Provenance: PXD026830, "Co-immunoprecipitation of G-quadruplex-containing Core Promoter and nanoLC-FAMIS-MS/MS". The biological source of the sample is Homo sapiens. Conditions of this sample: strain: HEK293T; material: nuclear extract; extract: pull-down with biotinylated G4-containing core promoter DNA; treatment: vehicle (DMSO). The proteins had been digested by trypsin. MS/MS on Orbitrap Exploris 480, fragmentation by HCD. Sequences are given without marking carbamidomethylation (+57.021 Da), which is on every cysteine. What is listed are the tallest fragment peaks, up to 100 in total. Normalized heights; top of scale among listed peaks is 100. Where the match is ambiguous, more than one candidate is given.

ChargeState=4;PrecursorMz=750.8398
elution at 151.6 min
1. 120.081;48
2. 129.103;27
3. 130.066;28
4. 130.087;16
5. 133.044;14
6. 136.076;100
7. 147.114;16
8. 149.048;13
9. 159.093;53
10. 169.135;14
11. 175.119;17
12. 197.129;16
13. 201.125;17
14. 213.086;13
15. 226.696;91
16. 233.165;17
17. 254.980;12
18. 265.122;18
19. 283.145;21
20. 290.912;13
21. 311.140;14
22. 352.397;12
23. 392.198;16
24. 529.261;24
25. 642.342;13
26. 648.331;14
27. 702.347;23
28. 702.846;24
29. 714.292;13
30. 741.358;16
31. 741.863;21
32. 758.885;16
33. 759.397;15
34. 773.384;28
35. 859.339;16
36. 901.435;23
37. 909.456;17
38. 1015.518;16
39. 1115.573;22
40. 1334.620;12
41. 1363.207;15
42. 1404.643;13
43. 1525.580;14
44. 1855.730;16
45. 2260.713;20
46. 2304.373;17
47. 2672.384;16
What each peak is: y1 = 147.114, y3 = 392.198, y4 = 529.261, y5 = 642.342, y6 = 773.384, y7 = 901.435, y9 = 1115.573, y12++ = 702.347, y13++ = 758.885, b6 = 859.339, y1-H2O = 129.103, y1-NH3 = 130.087, a2 = 265.122, int LS = 201.125, int YF-CO = 283.145, int YF = 311.140, immonium F = 120.081, immonium C(cam) = 133.044, immonium Y = 136.076, immonium W = 159.093, y12++ isotope = 702.846
Rank 1: YEKDYCWEYFLSSNTLQMLHNMK
Confidence: 90%
Mods: only the fixed ones | Formula: C135H194N32O40S3 | Calculated monoisotopic mass: 2999.3292 Da | Precursor mass error: +0.3 ppm | Bond coverage: 10 of 22 | Source protein: ATP-dependent DNA/RNA helicase DHX36 (DHX36, Q9H2U1) | Taxon: Homo sapiens